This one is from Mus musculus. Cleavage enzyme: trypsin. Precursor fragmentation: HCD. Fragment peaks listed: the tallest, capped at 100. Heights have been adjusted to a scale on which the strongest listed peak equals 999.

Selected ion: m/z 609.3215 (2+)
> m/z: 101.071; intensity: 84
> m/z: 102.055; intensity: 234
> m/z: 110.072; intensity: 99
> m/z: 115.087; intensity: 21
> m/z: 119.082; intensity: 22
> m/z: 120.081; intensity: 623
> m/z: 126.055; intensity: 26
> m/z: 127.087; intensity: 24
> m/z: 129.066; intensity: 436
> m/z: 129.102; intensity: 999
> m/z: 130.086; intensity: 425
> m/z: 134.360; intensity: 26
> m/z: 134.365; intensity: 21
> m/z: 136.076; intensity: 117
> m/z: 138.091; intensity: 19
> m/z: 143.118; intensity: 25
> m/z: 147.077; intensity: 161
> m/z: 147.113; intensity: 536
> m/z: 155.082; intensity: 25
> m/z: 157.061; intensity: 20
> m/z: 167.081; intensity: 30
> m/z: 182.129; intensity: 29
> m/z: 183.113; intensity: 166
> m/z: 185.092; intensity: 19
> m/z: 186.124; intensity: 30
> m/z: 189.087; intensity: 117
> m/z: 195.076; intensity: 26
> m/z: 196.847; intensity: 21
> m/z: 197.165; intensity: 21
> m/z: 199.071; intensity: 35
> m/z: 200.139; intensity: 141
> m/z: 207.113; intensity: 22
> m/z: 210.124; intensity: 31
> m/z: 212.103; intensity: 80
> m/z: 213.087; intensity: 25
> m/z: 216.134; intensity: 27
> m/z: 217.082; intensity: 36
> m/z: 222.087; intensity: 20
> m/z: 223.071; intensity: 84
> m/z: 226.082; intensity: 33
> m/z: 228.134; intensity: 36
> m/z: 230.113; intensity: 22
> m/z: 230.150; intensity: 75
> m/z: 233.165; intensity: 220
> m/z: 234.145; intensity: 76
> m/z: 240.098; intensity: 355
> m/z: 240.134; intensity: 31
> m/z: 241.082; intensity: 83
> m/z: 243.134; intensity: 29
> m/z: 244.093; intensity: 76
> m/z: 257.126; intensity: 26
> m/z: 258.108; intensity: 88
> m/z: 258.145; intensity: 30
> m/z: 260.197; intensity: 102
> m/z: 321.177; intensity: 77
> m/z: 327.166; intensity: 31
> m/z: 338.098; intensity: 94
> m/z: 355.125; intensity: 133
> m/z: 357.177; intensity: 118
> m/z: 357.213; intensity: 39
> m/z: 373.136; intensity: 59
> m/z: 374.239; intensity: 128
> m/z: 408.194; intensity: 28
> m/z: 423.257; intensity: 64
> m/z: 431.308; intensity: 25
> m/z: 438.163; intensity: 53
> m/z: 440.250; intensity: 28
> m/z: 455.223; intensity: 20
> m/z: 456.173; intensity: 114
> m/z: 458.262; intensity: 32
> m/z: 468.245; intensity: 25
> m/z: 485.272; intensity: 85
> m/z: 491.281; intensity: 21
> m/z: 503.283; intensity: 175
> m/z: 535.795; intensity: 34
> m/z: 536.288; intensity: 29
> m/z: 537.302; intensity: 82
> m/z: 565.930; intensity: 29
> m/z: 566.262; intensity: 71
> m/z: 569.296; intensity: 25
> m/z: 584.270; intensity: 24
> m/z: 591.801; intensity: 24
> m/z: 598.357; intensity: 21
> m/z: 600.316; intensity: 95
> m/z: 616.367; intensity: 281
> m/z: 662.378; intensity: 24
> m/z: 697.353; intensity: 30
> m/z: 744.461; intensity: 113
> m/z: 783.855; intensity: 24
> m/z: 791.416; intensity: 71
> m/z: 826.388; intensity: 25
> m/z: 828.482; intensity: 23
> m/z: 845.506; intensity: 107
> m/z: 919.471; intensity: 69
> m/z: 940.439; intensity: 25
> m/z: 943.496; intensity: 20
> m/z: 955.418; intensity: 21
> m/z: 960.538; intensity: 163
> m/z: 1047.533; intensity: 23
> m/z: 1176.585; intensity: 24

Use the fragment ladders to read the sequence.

At charge 2+, a precursor m/z of 609.3215 gives a neutral mass of 1216.628 Da.

y ladder (C-terminus first), start = water + proton (19.018):
y1 147.113: +128.095 = K
y2 260.197: +113.084 = L/I
y3 374.239: +114.042 = N
y4 503.283: +129.044 = E
y5 616.367: +113.084 = L/I
y6 744.461: +128.094 = K
y7 845.506: +101.045 = T
y8 960.538: +115.032 = D
From the end of the y ladder to the whole peptide (MH+): 257.10 = a mass that would fit A + W, or C(+57.02) + P, or E + Q

Starting from a proton (1.007), the b series reads from the N-terminus:
b2 258.108: +257.101 = a mass that would fit A + W, or C(+57.02) + P, or E + Q
b3 373.136: +115.028 = D

So far the sequence reads {257.101}DTKLENLK, with masses in place of the unread parts. Leu and Ile weigh the same, so both are written L.

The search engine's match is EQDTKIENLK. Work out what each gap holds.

The gap of 257.101 is EQ, calculated 257.101.
The peptide's calculated mass is 1216.630 Da.

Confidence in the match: very high
Peak labels:
* 101.071 = imm Q
* 102.055 = a1
* 129.102 = y1-H2O
* 130.086 = y1-NH3
* 147.113 = y1
* 189.087 = int(DT-CO)
* 199.071 = int(DT-H2O)
* 200.139 = int(NL-CO)
* 217.082 = int(DT)
* 228.134 = int(NL)
* 230.113 = a2
* 230.150 = int(TK)
* 240.098 = b2-H2O
* 241.082 = b2-NH3
* 243.134 = int(IE)
* 244.093 = int(QD)
* 258.108 = b2
* 260.197 = y2
* 355.125 = b3-H2O
* 357.177 = int(IEN)
* 357.213 = y3-NH3
* 373.136 = b3
* 374.239 = y3
* 423.257 = y7^2+
* 456.173 = b4-H2O
* 458.262 = int(DTKI)
* 485.272 = y4-H2O
* 503.283 = y4
* 535.795 = y9-H2O^2+
* 536.288 = y9-NH3^2+
* 584.270 = b5-H2O
* 598.357 = y5-H2O
* 600.316 = precursor-H2O^2+
* 616.367 = y5
* 697.353 = b6-H2O
* 744.461 = y6
* 826.388 = b7-H2O
* 828.482 = y7-NH3
* 845.506 = y7
* 940.439 = b8-H2O
* 960.538 = y8
Likely co-fragmented peptide: FLDSTSEQQEC(cam)ARKK [z=3] - y3 431.308, y5 662.378, y6 791.416, y8 1047.533, y9 1176.585